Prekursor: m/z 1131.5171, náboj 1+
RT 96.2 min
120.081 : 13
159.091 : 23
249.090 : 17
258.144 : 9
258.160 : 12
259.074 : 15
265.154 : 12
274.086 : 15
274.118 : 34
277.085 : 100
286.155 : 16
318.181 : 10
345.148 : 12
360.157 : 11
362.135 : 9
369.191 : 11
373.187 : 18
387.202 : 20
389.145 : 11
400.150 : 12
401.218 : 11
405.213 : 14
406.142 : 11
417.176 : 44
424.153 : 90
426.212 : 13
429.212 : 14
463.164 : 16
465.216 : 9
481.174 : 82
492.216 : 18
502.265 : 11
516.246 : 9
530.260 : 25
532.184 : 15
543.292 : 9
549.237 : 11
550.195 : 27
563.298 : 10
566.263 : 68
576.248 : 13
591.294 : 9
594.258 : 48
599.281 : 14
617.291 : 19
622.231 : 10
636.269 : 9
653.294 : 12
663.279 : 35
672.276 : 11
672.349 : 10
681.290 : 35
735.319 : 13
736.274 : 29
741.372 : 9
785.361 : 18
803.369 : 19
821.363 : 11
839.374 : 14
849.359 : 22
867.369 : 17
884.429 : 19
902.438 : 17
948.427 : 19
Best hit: M[Oxidation]EFGLSWVF
Chance of being right: 99%
Elemental formula: C55H74N10O14S
Monoisotopic mass: 1130.5107 Da
Precursor mass error: -0.7 ppm
Share of listed intensity explained: 69%
Cleavages seen: 6 of 8
Measured neutral mass: 1130.510 Da
Residues whose order the peaks leave open: M1-E2, V8-F9
What each peak is: 265.154 = y2 +VF, 277.085 = b2 +M[Oxidation]E, 424.153 = b3 +F, 481.174 = b4 +G, 594.258 = b5 +L, 681.290 = b6 +S, 867.369 = b7 +W, 360.157 = b3-CH4SO, 417.176 = b4-CH4SO, 463.164 = b4-H2O, 530.260 = b5-CH4SO, 576.248 = b5-H2O, 617.291 = b6-CH4SO, 663.279 = b6-H2O, 803.369 = b7-CH4SO, 849.359 = b7-H2O, 902.438 = b8-CH4SO, 948.427 = b8-H2O, 249.090 = a2, 566.263 = a5, 653.294 = a6, 839.374 = a7, 258.144 = internal GLS, 258.160 = internal WV-CO, 274.118 = internal SW, 286.155 = internal WV, 318.181 = internal FGL, 369.191 = internal LSW-H2O, 373.187 = internal SWV, 387.202 = internal LSW, 405.213 = internal FGLS, 120.081 = imm. F, 159.091 = imm. W

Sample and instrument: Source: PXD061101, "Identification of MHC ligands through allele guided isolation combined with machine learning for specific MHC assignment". This one is from Homo sapiens. Recorded for this sample: strain: LP-1; material: cell line MHC class I immunopeptides; extract: 50% acetonitrile C18 elution. The peptides were analyzed without enzymatic digestion. Run on Q Exactive, fragmented with HCD.